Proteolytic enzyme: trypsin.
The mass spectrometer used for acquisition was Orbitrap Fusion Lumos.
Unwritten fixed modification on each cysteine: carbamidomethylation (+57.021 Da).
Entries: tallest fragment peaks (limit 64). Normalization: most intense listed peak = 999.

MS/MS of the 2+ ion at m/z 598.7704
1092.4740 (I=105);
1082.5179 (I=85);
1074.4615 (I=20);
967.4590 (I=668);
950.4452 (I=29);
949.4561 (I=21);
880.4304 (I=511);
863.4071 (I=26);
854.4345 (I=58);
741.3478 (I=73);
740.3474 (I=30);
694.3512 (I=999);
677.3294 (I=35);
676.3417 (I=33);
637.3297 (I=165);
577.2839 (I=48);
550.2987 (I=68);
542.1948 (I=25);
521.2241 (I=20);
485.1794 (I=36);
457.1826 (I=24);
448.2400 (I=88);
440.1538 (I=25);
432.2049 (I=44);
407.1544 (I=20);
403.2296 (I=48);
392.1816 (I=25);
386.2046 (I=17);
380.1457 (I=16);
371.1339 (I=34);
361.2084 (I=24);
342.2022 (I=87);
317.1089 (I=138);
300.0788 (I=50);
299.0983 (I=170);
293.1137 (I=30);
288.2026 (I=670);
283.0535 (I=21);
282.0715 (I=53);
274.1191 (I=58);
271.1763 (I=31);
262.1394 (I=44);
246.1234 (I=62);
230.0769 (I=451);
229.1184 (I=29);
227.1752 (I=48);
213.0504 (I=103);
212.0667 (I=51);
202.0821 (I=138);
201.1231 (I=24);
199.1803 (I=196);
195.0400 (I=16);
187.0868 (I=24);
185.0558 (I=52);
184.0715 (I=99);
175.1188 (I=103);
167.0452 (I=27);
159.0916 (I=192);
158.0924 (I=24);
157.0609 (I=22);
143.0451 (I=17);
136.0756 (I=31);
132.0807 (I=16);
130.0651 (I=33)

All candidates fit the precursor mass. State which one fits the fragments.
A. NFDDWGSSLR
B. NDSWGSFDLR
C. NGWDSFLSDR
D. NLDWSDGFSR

NDSWGSFDLR, listed as B.

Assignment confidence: 0.99
What each peak is: 158.0924 = y_1-NH3, 159.0916 = Imm-W, 175.1188 = y_1, 201.1231 = internal DL-CO, 202.0821 = a_2, 212.0667 = b_2-H2O, 213.0504 = b_2-NH3, 229.1184 = internal DL, 230.0769 = b_2, 246.1234 = internal SW-CO, 271.1763 = y_2-NH3, 274.1191 = internal SW, 288.2026 = y_2, 299.0983 = b_3-H2O, 300.0788 = b_3-NH3, 317.1089 = b_3, 386.2046 = y_3-NH3, 403.2296 = y_3, 407.1544 = internal GSFD, 432.2049 = y_7-NH3 2+, 485.1794 = b_4-H2O, 542.1948 = b_5-H2O, 550.2987 = y_4, 637.3297 = y_5, 676.3417 = y_6-H2O, 677.3294 = y_6-NH3, 694.3512 = y_6, 863.4071 = y_7-NH3, 880.4304 = y_7, 949.4561 = y_8-H2O, 967.4590 = y_8